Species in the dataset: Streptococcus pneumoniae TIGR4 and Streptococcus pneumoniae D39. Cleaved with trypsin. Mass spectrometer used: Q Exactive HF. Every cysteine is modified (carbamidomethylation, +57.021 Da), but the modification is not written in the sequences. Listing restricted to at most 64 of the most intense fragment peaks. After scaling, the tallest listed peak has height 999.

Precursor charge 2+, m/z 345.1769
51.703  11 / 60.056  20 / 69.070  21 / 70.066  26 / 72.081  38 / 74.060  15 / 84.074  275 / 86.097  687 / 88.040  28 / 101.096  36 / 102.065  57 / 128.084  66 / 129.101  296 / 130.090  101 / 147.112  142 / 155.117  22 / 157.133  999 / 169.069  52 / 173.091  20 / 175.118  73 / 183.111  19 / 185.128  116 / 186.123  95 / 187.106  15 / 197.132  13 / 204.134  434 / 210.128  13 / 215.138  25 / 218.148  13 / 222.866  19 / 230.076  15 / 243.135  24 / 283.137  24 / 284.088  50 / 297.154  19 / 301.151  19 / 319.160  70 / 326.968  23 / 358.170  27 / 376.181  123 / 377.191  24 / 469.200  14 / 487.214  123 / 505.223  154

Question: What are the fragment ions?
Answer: 147.11 y1, 204.13 y2, 319.16 y3, 376.18 y4, 505.22 y5, 185.13 b2, 129.10 y1-H2O, 186.12 y2-H2O, 187.11 y2-NH3, 301.15 y3-H2O, 358.17 y4-H2O, 487.21 y5-H2O, 157.13 a2, 215.14 IE-CO internal, 230.08 GDG internal, 243.14 IE internal, 86.10 immonium L/I, 88.04 immonium D

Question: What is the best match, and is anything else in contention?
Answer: AIEGDGK
Estimated confidence: 99%
Alternative assignments: none in contention